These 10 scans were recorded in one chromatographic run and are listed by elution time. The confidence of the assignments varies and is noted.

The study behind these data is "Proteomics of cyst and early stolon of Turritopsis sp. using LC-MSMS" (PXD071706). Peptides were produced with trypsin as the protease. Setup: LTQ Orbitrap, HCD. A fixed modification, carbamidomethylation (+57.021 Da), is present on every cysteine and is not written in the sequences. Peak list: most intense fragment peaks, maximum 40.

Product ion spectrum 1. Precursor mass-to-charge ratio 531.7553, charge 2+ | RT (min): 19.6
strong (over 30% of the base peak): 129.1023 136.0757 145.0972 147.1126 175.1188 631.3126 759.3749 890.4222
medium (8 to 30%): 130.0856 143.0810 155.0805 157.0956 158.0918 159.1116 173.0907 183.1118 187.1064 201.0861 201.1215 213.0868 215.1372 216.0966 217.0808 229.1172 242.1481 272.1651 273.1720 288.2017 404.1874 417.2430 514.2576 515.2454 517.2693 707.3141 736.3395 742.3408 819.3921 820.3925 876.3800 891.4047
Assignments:
175.1188,y1 +R
404.1874,y3 +ND
517.2693,y4 +L
631.3126,y5 +N
759.3749,y6 +Q
890.4222,y7 +M
173.0907,b2 +AT
158.0918,y1-NH3
742.3408,y6-NH3
155.0805,b2-H2O
145.0972,a2
Call: ATMQNLNDR
Probability correct: 98%
Theoretical neutral mass: 1061.4924 Da | Bonds covered: 6 of 8 | Measured neutral mass: 1061.496 Da

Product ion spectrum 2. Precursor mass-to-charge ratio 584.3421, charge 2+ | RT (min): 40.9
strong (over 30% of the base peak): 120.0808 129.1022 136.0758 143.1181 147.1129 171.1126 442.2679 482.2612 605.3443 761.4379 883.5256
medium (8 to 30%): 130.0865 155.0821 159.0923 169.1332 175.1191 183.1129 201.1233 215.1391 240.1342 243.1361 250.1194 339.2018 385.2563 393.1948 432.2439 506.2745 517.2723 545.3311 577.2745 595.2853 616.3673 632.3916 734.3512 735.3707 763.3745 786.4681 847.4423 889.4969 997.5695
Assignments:
147.1129,y1 +K
432.2439,y4 +GEV
545.3311,y5 +I
616.3673,y6 +A
786.4681,y8 +GL
883.5256,y9 +P
442.2679,y9++
997.5695,y10 +N
171.1126,b2 +GL
129.1022,y1-H2O
130.0865,y1-NH3
605.3443,b7-H2O
143.1181,a2
155.0821,int PG
339.2018,int PGLA
Call: GLNPGLAIGEVK
Probability correct: 99%
Theoretical neutral mass: 1166.6659 Da | Bonds covered: 7 of 11 | Measured neutral mass: 1166.670 Da

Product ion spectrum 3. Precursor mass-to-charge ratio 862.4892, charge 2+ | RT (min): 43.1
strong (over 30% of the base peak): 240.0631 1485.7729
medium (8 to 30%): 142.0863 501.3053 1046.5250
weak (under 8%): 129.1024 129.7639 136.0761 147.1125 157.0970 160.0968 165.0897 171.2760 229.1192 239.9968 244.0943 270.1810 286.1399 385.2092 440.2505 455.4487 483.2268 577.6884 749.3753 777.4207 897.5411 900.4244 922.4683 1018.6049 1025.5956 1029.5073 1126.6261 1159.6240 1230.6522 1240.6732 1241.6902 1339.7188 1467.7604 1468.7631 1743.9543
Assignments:
147.1125,y1 +K
501.3053,y5
897.5411,y9
1025.5956,y11 +GA
1240.6732,y13 +NT
157.0970,b2 +GV
286.1399,b3 +E
385.2092,b4 +V
129.1024,a2
Call: GVEVVNTGAPISVPVGTK
Probability correct: 99%
Theoretical neutral mass: 1722.9516 Da | Bonds covered: 8 of 17 | Measured neutral mass: 1722.964 Da

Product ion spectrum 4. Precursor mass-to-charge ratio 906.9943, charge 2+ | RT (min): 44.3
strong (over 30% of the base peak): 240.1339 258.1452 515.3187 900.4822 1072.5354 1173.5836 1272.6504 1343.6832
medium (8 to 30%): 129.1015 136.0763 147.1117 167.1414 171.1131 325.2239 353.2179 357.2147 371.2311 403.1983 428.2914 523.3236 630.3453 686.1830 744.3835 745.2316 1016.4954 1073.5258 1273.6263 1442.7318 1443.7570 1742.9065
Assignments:
147.1117,y1 +K
428.2914,y4 +PAL
515.3187,y5 +S
630.3453,y6 +D
744.3835,y7 +N
900.4822,y9 +GV
1072.5354,y11 +GD
1173.5836,y12 +T
1272.6504,y13 +V
1343.6832,y14 +A
1442.7318,y15 +V
171.1131,b2 +LG
258.1452,b3 +S
371.2311,b4 +I
129.1015,y1-H2O
240.1339,b3-H2O
353.2179,b4-H2O
523.3236,b6-H2O
357.2147,int GSIV
Call: LGSIVAVTGDGVNDSPALK
Probability correct: 99%
Theoretical neutral mass: 1811.9629 Da | Bonds covered: 13 of 18 | Measured neutral mass: 1811.974 Da

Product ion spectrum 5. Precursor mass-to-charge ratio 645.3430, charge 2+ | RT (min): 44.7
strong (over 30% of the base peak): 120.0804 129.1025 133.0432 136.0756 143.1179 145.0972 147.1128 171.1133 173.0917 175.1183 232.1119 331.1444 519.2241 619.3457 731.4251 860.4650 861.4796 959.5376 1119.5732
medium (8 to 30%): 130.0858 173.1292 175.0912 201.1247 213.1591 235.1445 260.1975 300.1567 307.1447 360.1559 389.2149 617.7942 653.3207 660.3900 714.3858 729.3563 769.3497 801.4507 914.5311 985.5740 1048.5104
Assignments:
175.1183,y1 +R
660.3900,y6
731.4251,y7 +A
860.4650,y8 +E
959.5376,y9 +V
1119.5732,y10 +C
171.1133,b2 +AV
331.1444,b3 +C
143.1179,a2
300.1567,int VEA
133.0432,C(cam) immonium
Call: AVCVEAGMIALR
Probability correct: 75%
Close rivals: AVCVEAGMLALR (prob. 20%)
I/L variants: identical fragment masses.
Measured neutral mass: 1288.671 Da

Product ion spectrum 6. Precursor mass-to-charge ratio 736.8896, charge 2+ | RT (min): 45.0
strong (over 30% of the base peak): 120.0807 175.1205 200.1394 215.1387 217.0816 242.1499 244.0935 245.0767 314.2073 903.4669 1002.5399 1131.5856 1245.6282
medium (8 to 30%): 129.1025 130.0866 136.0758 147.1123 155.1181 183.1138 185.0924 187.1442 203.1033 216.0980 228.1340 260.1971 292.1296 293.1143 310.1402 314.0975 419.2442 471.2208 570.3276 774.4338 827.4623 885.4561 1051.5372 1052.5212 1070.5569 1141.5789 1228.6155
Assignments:
175.1205,y1 +R
419.2442,y3 +LM
774.4338,y6 +NQI
903.4669,y7 +E
1002.5399,y8 +V
1131.5856,y9 +E
1245.6282,y10 +N
228.1340,b2 +NI
471.2208,b4 +NE
885.4561,y7-H2O
1228.6155,y10-NH3
200.1394,a2
216.0980,int NE-CO
242.1499,int QI
244.0935,int NE
Call: NINEVENQILMR
Probability correct: 90%
Theoretical neutral mass: 1471.7453 Da | Bonds covered: 7 of 11 | Measured neutral mass: 1471.765 Da

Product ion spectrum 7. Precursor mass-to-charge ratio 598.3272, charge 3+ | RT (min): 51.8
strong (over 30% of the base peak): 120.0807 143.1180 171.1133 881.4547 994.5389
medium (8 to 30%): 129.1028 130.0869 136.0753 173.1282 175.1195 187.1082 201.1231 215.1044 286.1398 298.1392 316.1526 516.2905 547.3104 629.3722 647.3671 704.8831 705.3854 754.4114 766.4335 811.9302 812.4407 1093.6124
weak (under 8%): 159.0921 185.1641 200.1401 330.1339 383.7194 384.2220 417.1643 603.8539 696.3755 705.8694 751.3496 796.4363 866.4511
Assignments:
175.1195,y1 +R
516.2905,y4 +QVN
629.3722,y5 +I
766.4335,y6 +H
383.7194,y6++
881.4547,y7 +D
994.5389,y8 +I
1093.6124,y9 +V
547.3104,y9++
603.8539,y10++ +L
647.3671,y11++ +S
704.8831,y12++ +D
754.4114,y13++ +V
811.9302,y14++ +D
171.1133,b2 +GL
286.1398,b3 +D
696.3755,y12-NH3++
143.1180,a2
173.1282,int SL-CO
187.1082,int DV-CO
201.1231,int SL
215.1044,int DV
298.1392,int DSL-H2O
316.1526,int DSL
417.1643,int DVDS
705.3854,y12++ isotope
Call: GLDVDSLVIDHIQVNR
Probability correct: 99%
Theoretical neutral mass: 1791.9479 Da | Bonds covered: 12 of 15 | Measured neutral mass: 1791.960 Da

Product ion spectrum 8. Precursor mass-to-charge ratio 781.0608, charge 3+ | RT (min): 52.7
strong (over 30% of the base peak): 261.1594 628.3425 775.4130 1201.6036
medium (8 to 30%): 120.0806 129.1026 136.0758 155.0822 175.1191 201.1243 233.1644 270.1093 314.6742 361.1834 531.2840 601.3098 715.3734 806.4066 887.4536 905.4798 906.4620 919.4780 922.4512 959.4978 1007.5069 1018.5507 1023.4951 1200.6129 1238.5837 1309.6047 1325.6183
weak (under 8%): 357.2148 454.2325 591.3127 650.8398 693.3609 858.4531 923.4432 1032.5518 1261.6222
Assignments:
175.1191,y1 +R
361.1834,y3 +AD
531.2840,y5 +GI
628.3425,y6 +P
314.6742,y6++
775.4130,y7 +F
922.4512,y8 +M[Oxidation]
1023.4951,y9 +T
1238.5837,y12 +GGT
1325.6183,y13 +S
357.2148,b3 +KDL
858.4531,y8-CH4SO
959.4978,y9-CH4SO
1261.6222,y13-CH4SO
155.0822,int PG
201.1243,int LS
454.2325,int PGIAD
120.0806,F immonium
136.0758,Y immonium
Call: KDLYGNIVLSGGTTM[Oxidation]FPGIADR
Probability correct: 90%
Theoretical neutral mass: 2340.1784 Da | Bonds covered: 10 of 21 | Measured neutral mass: 2340.161 Da

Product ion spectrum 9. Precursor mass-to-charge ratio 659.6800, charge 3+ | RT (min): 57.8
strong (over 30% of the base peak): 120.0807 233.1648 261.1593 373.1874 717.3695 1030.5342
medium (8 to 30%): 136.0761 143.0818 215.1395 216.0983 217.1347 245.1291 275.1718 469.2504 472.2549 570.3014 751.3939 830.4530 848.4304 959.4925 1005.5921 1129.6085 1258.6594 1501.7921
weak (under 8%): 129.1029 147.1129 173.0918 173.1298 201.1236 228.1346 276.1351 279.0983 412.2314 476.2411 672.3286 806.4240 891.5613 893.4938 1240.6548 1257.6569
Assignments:
147.1129,y1 +K
275.1718,y3 +AG
412.2314,y4 +H
469.2504,y5 +G
570.3014,y6 +T
717.3695,y7 +F
830.4530,y8 +I
959.4925,y9 +E
1030.5342,y10 +A
1129.6085,y11 +V
1257.6569,y12 +Q
1501.7921,y14 +PF
751.3939,y14++
261.1593,b2 +FL
848.4304,b7
129.1029,y1-H2O
806.4240,y15-H2O++
233.1648,a2
173.1298,int LS-CO
201.1236,int LS
216.0983,int SQ
217.1347,int PF-CO
228.1346,int QV
245.1291,int PF
276.1351,int FQ
373.1874,int QPF
472.2549,int PFQV
120.0807,F immonium
1258.6594,y12 isotope
Call: FLSQPFQVAEIFTGHAGK
Probability correct: 99%
Theoretical neutral mass: 1976.0156 Da | Bonds covered: 13 of 17 | Measured neutral mass: 1976.018 Da

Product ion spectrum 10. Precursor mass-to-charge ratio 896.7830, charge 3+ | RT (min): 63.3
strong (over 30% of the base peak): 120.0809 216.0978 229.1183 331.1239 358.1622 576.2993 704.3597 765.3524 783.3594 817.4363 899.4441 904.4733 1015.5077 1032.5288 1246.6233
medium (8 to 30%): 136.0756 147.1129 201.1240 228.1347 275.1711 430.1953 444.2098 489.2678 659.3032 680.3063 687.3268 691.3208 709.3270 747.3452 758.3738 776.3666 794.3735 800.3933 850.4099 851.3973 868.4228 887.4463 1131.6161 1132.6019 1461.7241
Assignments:
147.1129,y1 +K
275.1711,y2 +Q
489.2678,y4 +DV
576.2993,y5 +S
704.3597,y6 +Q
817.4363,y7 +L
904.4733,y8 +S
1032.5288,y9 +Q
1131.6161,y10 +V
1246.6233,y11 +D
1461.7241,y13 +SQ
229.1183,b2 +LD
358.1622,b3 +E
800.3933,b7
899.4441,b8 +V
687.3268,y6-NH3
887.4463,y8-NH3
1015.5077,y9-NH3
783.3594,b7-NH3
201.1240,a2
216.0978,int SQ
228.1347,int QV
331.1239,int SQD
430.1953,int SQDV
444.2098,int ELSN
Call: LDELSNQVSQLSQDVQSLQSDVQK
Probability correct: 99%
Theoretical neutral mass: 2687.3250 Da | Bonds covered: 15 of 23 | Measured neutral mass: 2687.327 Da